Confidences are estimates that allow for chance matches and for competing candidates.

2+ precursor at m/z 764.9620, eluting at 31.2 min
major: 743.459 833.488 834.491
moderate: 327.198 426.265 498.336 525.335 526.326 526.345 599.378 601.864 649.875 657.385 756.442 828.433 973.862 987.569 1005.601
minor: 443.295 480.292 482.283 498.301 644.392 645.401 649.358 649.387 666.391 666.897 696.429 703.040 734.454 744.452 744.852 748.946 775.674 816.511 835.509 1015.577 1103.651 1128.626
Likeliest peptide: VVQVVK(carb)PHTPLIR (prob. 90%)
PTMs: carbamylation on K6
Chemical formula: C70H121N21O17
Intensity explained: 51%
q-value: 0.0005
Neutral mass: 1527.909 Da
Residues the ladder does not order: V1-Q3, P7-H8, L11-R13
Explained peaks:
  327.198 b3
  426.265 b4
  498.301 internal-QVVK(carb)
  498.336 y4
  525.335 b5
  599.378 y5
  601.864 y10 2+
  657.385 y11-NH3 2+
  696.429 b6
  756.442 precursor-NH3 2+
  833.488 y7
  834.491 y7 isotope
  987.569 y8-NH3
  1103.651 y9
  1128.626 b10

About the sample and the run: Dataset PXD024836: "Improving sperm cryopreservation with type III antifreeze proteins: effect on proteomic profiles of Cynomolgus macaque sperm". Experimental condition: organism: Macaca fascicularis; material: sperm. The enzyme used for digestion was trypsin. What were the spectra measured on? timsTOF Pro.